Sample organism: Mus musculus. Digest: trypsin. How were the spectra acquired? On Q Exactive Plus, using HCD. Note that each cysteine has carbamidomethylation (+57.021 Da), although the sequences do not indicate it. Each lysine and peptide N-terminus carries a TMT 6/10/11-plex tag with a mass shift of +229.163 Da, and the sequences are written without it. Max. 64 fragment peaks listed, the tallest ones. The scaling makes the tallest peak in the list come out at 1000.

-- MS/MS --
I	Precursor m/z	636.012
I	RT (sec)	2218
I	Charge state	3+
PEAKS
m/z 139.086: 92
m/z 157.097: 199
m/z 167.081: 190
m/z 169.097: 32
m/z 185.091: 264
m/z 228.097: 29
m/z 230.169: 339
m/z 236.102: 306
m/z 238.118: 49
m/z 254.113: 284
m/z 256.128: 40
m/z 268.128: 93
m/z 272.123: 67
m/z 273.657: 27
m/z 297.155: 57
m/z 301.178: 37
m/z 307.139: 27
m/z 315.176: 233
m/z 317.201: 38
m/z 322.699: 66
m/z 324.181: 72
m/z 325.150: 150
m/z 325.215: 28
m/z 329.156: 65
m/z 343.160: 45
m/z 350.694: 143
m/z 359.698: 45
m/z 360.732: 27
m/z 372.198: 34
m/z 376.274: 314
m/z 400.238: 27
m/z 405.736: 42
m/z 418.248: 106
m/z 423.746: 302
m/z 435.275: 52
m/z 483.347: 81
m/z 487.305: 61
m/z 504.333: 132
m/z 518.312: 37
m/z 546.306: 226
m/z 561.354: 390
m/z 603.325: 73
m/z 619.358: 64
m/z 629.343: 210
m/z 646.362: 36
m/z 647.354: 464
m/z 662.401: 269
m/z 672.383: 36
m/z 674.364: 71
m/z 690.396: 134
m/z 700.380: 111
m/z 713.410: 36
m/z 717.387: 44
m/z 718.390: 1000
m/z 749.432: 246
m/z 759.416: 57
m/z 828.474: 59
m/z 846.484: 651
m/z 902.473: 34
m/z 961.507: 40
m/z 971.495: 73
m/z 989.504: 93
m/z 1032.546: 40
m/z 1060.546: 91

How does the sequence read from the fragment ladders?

Converting the precursor at m/z 636.012 (3+) to neutral mass gives 1905.014 Da.

The y ions, taken from the C-terminus, build up from water plus a proton (19.018):
y1 376.274: +357.256 = K(+229.16)
y2 504.333: +128.059 = Q
y3 561.354: +57.021 = G
y4 662.401: +101.047 = T
y5 749.432: +87.031 = S
y6 846.484: +97.052 = P
MH+ exceeds the last y ion by 1059.54, corresponding to a stretch of undetermined residues

b series, N-terminal residue first, counted from a proton (1.007):
b1 317.201: +316.194 = S with the terminal +229.16
b2 418.248: +101.047 = T
b3 546.306: +128.058 = Q
b4 647.354: +101.048 = T
b5 718.390: +71.036 = A
b7 902.473: +184.083 = a gap that fits P + S (order open)
b8 989.504: +87.031 = S
b9 1060.546: +71.042 = A

Putting the steps together: STQTA<gap 184.083>SAPSTGQK. This is not a full sequence.

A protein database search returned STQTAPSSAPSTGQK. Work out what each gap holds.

184.083: PS, 184.085 by calculation
Peptide mass: 1905.021 Da (calculated).

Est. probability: 99%
Peak labels: [(157.10, "int PS-CO"), (167.08, "int PS-H2O"), (169.10, "int AP"), (185.09, "int PS"), (230.17, "tag ion"), (238.12, "int APS-H2O"), (254.11, "int PSS-H2O"), (256.13, "int APS"), (272.12, "int PSS"), (317.20, "b1"), (322.70, "y4-H2O 2+"), (343.16, "int APSS"), (376.27, "y1"), (400.24, "b2-H2O"), (418.25, "b2"), (423.75, "y6 2+"), (487.31, "y2-NH3"), (504.33, "y2"), (518.31, "a3"), (546.31, "b3"), (561.35, "y3"), (619.36, "a4"), (629.34, "b4-H2O"), (647.35, "b4"), (662.40, "y4"), (690.40, "a5"), (700.38, "b5-H2O"), (718.39, "b5"), (749.43, "y5"), (828.47, "y6-H2O"), (846.48, "y6"), (902.47, "b7"), (961.51, "a8"), (971.50, "b8-H2O"), (989.50, "b8"), (1032.55, "a9"), (1060.55, "b9")]